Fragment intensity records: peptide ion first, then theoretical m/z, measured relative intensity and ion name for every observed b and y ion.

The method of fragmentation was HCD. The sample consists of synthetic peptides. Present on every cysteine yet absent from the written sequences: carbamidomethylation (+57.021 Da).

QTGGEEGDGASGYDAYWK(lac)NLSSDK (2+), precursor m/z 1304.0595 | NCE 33
147.113 17.4% = y(1)
262.140 25.7% = y(2)
349.172 36.2% = y(3)
436.204 100.0% = y(4)
549.288 34.0% = y(5)
663.331 96.9% = y(6)
863.447 92.3% = y(7)
1049.526 69.7% = y(8)
1212.589 37.5% = y(9)
1283.627 26.9% = y(10)
1398.654 32.4% = y(11)
1561.717 16.8% = y(12)
1618.738 16.7% = y(13)
1705.770 15.9% = y(14)

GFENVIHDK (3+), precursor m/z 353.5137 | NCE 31
147.113 30.5% = y(1)
200.103 4.3% = y(3)^2
205.097 43.1% = b(2)
256.645 4.5% = y(4)^2
262.140 50.9% = y(2)
306.179 10.0% = y(5)^2
334.140 2.6% = b(3)
363.201 20.7% = y(6)^2
399.199 100.0% = y(3)
399.201 100.0% = b(7)^2
427.722 48.6% = y(7)^2
448.183 2.4% = b(4)
501.256 1.3% = y(8)^2
512.283 83.7% = y(4)
547.251 2.0% = b(5)
611.351 35.9% = y(5)
725.394 10.8% = y(6)
854.437 1.6% = y(7)

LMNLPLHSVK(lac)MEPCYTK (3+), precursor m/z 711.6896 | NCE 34
147.113 91.5% = y(1)
245.132 100.0% = b(2)
248.160 47.7% = y(2)
359.175 99.4% = b(3)
411.224 27.6% = y(3)
472.259 19.4% = b(4)
861.922 27.3% = b(14)^2
1005.555 15.8% = b(9)

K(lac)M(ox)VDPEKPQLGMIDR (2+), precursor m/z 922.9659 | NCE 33
175.119 74.6% = y(1)
290.146 4.4% = y(2)
348.159 27.5% = b(2)
403.230 2.6% = y(3)
447.227 10.1% = b(3)
529.295 5.9% = y(9)^2
534.270 2.7% = y(4)
562.254 21.6% = b(4)
591.292 9.8% = y(5)
642.342 21.4% = y(11)^2
659.307 7.2% = b(5)
699.856 4.6% = y(12)^2
704.376 6.5% = y(6)
721.855 17.2% = b(12)^2
749.390 25.1% = y(13)^2
778.397 18.8% = b(13)^2
788.349 2.9% = b(6)
832.435 2.8% = y(7)
929.487 80.0% = y(8)
1057.582 17.5% = y(9)
1186.625 2.9% = y(10)
1283.678 100.0% = y(11)
1398.705 17.6% = y(12)
1442.702 89.6% = b(12)
1497.773 12.4% = y(13)
1555.786 27.3% = b(13)

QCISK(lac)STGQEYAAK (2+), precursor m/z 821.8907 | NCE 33
147.113 22.3% = y(1)
218.150 24.0% = y(2)
289.187 30.4% = y(3)
452.250 32.6% = y(4)
581.293 27.8% = y(5)
766.373 35.2% = y(7)
867.421 30.6% = y(8)
954.453 100.0% = y(9)
1154.569 32.1% = y(10)
1241.601 91.1% = y(11)
1354.685 18.7% = y(12)